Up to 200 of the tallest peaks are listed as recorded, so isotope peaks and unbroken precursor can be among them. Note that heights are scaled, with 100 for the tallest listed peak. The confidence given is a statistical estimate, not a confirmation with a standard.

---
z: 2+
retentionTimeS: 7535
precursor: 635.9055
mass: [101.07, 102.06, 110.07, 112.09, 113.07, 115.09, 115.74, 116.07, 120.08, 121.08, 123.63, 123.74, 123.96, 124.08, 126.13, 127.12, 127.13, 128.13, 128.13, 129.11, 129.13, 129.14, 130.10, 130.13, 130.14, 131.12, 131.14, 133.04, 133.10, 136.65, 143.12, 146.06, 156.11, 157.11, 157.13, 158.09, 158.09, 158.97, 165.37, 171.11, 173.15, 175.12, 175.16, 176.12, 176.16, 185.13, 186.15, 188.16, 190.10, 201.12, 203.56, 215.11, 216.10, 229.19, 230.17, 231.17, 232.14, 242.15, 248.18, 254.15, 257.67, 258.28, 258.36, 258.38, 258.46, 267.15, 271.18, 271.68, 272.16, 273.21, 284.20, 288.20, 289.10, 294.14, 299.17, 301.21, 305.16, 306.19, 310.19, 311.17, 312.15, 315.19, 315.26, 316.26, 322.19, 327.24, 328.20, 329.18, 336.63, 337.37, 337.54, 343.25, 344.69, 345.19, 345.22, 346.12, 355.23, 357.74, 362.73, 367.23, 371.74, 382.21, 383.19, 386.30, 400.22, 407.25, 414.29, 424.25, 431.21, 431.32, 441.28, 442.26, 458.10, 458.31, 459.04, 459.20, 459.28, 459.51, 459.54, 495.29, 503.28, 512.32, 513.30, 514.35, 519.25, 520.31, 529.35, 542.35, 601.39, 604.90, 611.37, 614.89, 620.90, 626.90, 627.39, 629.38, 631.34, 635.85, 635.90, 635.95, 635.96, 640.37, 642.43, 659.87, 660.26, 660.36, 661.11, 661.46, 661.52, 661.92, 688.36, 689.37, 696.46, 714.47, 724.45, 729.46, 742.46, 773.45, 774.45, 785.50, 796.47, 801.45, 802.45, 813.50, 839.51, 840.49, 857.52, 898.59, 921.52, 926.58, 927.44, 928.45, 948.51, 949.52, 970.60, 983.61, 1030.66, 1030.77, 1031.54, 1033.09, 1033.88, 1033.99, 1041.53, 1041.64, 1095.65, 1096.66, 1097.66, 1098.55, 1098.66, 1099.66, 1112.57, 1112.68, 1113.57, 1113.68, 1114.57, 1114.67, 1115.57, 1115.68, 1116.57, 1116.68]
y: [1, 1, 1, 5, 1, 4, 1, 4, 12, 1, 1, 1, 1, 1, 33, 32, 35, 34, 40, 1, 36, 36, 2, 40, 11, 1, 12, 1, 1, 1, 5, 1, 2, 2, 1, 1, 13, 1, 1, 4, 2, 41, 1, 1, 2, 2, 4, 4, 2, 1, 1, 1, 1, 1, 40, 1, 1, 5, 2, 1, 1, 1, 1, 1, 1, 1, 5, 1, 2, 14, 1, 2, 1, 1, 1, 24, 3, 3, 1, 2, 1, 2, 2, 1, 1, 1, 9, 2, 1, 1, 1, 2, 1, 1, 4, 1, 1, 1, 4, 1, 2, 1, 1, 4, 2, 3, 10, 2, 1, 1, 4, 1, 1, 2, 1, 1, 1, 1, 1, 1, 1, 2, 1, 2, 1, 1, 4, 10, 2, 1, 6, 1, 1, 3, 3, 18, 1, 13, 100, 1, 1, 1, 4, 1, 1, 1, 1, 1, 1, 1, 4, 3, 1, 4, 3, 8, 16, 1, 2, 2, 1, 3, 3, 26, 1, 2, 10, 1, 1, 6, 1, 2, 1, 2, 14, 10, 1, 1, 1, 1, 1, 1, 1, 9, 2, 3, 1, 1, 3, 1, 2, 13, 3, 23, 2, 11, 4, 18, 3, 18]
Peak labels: 175.12 is y1, 288.20 is y2, 345.22 is y3, 458.31 is y4, 529.35 is y5, 642.43 is y6, 729.46 is y7, 857.52 is y8, 970.60 is y9, 301.21 is b1, 414.29 is b2, 542.35 is b3, 629.38 is b4, 742.46 is b5, 813.50 is b6, 926.58 is b7, 983.61 is b8, 157.11 is y1-18, 158.09 is y1-17, 271.18 is y2-17, 328.20 is y3-17, 441.28 is y4-17, 512.32 is y5-17, 839.51 is y8-18, 840.49 is y8-17, 611.37 is b4-18, 724.45 is b5-18, 796.47 is b6-17, 273.21 is a1, 386.30 is a2, 514.35 is a3, 601.39 is a4, 714.47 is a5, 785.50 is a6, 898.59 is a7, 626.90 is prec-18^2, 627.39 is prec-17^2, 635.90 is prec^2, 143.12 is int(LG-28), 157.13 is int(LA-28), 171.11 is int(LG), 185.13 is int(LA), 201.12 is int(SL), 216.10 is int(QS), 242.15 is int(LQ), 254.15 is int(SLA-18), 272.16 is int(SLA), 284.20 is int(LGL), 311.17 is int(LQS-18), 329.18 is int(LQS), 355.23 is int(LALG), 400.22 is int(QSLA), 442.26 is int(LQSL), 101.07 is Imm-Q, 112.09 is Imm-R-17, 129.11 is Imm-R, 230.17 is intact tag, 126.13 is tag reporter, 127.12 is tag reporter, 127.13 is tag reporter, 128.13 is tag reporter, 128.13 is tag reporter, 129.13 is tag reporter, 129.14 is tag reporter, 130.13 is tag reporter, 130.14 is tag reporter, 131.14 is tag reporter, 176.12 is y1 isotope, 231.17 is intact tag isotope
Candidates, best first:
  (+229.16)-ALQSLALGLR, very strong
Chemical formula: C54[13C]4H104N15[15N]O15
Mass error: -0.6 ppm
Precursor neutral mass: 1269.796 Da

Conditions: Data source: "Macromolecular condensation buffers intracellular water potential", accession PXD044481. Sample organism: Mus musculus. Primary mouse lung fibroblasts were adapted for two weeks to different temperatures and medium osmolarities to study proteome and phosphoproteome adaptation to changes in water potential. Ten samples (five conditions in duplicate) were TMT-labelled, pooled and fractionated. Conditions of this sample: material: primary lung fibroblasts; tmt channels: control, hypoosmotic, hyperosmotic, low temperature, high temperature (duplicates) mixed in one run. The digesting enzyme was trypsin. Instrument = Q Exactive; fragmentation = HCD.